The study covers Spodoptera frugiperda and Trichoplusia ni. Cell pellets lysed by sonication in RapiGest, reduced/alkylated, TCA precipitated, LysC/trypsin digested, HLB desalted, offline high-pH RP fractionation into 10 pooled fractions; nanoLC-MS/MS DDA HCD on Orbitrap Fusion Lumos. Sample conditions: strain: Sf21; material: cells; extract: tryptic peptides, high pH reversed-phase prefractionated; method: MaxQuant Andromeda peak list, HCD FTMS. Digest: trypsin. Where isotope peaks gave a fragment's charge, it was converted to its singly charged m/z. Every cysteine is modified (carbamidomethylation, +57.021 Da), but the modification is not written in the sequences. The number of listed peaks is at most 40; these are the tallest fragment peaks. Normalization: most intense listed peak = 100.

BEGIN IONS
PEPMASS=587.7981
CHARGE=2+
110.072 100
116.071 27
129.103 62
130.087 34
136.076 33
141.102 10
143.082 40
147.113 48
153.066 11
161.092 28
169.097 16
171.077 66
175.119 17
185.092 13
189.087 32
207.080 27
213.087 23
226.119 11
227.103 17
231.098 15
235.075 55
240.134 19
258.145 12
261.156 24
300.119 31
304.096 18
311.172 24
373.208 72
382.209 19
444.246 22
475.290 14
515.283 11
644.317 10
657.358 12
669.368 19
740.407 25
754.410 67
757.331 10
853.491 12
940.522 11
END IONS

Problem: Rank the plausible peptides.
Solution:
1. M[+15.9949]SSLAGHTLNK - 99%

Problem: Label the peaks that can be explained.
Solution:
y1 147.11
y2 261.16
y4 475.29
y6 669.37
y7 740.41
y8 853.49
y9 940.52
b2 235.08
y1-H2O 129.10
y1-NH3 130.09
b2-CH4SO 171.08
b3-H2O 304.10
a2 207.08
Imm-H 110.07

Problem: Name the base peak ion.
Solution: m/z 110.072 corresponds to Imm-H, i.e. the immonium ion of histidine.

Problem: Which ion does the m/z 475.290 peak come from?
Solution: Peak m/z 475.290 -> y4: the last 4 residues (TLNK), charge 1+.